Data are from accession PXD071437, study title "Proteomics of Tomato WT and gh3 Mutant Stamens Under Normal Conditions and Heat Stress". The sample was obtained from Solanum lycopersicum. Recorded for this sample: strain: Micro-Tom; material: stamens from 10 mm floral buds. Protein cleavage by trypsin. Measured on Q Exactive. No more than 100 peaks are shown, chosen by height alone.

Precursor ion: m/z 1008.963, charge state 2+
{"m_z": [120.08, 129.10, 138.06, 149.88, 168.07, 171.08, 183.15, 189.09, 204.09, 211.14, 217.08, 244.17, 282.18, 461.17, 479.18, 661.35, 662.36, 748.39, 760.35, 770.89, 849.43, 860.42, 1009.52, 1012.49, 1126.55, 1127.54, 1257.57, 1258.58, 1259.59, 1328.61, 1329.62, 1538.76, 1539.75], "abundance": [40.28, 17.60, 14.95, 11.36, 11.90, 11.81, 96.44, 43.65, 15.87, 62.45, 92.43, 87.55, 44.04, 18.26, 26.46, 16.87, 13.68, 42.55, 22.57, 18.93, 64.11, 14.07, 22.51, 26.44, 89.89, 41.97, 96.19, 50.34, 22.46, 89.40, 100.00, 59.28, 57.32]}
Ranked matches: {"SEFDPIAMNYTSGTTSAPK": 0.99}
Modified residues: none; Formula: C87H133N21O32S; Theoretical neutral mass: 2015.9146 Da; Matched intensity: 89%; Residues whose order the peaks leave open: S1-E2, F3-D4, P5-I6, G13-A17, P18-K19
Ions assigned: 244.17 y2 | 661.35 y7 | 748.39 y8 | 849.43 y9 | 1012.49 y10 | 1126.55 y11 | 1257.57 y12 | 1328.61 y13 | 1538.76 y15 | 217.08 b2 | 479.18 b4 | 760.35 b7 | 129.10 y1-H2O | 461.17 b4-H2O | 189.09 a2 | 183.15 internal-PI-CO | 211.14 internal-PI | 282.18 internal-PIA | 120.08 imm F | 662.36 y7 isotope | 1258.58 y12 isotope | 1259.59 y12 2nd isotope | 1329.62 y13 isotope | 1539.75 y15 isotope